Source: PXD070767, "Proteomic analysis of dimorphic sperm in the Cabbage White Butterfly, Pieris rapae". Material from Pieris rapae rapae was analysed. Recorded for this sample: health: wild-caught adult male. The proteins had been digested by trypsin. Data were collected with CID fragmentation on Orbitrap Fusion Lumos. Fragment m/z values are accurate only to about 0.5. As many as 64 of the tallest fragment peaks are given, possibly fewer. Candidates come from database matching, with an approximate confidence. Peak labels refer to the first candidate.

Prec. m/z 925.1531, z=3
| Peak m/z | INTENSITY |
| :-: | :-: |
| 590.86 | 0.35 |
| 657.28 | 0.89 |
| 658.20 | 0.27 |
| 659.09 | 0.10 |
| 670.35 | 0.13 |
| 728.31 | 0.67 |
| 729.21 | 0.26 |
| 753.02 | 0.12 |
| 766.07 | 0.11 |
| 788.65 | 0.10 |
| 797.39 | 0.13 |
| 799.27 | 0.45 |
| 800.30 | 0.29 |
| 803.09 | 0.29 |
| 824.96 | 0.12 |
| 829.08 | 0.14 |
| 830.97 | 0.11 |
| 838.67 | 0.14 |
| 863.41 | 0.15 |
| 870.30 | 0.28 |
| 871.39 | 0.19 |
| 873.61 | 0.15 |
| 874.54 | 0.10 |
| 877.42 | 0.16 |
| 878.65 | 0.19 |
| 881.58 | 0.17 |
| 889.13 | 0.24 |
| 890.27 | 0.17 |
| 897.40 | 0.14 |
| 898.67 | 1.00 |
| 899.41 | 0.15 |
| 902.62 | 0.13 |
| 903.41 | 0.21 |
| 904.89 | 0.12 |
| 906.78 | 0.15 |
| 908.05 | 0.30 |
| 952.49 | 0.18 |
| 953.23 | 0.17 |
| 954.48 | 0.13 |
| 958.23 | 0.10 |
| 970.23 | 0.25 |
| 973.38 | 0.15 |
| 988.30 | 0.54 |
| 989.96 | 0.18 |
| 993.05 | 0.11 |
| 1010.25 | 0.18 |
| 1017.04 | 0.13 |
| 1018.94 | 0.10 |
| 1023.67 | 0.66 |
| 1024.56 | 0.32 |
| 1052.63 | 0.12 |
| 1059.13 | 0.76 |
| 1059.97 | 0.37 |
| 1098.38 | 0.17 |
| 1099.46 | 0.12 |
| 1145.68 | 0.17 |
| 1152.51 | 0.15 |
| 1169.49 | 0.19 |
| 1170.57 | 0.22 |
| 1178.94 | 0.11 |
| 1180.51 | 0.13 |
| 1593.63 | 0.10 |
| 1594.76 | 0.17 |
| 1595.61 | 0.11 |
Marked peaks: 657.28 y7 | 728.31 y8 | 799.27 y9 | 870.30 y10 | 1180.51 y14 | 590.86 y14 2+ | 803.09 y20 2+ | 838.67 y21 2+ | 902.62 y23 2+ | 1052.63 y27 2+ | 670.35 b6 | 1098.38 b12 | 1169.49 b13 | 1593.63 b19 | 881.58 b21 2+ | 988.30 b24 2+ | 1023.67 b25 2+ | 1059.13 b26 2+ | 1152.51 b13-NH3 | 753.02 b18-H2O 2+ | 908.05 b22-H2O 2+ | 797.39 b19 2+ or b8-NH3 | 658.20 y7 iso1 | 729.21 y8 iso1 | 800.30 y9 iso1 | 1099.46 b12 iso1
Assignment: DLITNIGSGVGAAPAAGGAPAAAAAAPAAEAAK
Est. probability: 0.90
Molecular formula: C119H197N35O41 | Calculated monoisotopic mass: 2772.4406 Da | Mass error: -1.1 ppm | Bonds covered: 10 of 32 | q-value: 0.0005 | Measured neutral mass: 2772.437 Da | Residues whose order the peaks leave open: D1-I6, G7-V10, G11-A12, P14-A19, P20-A21, P27-K33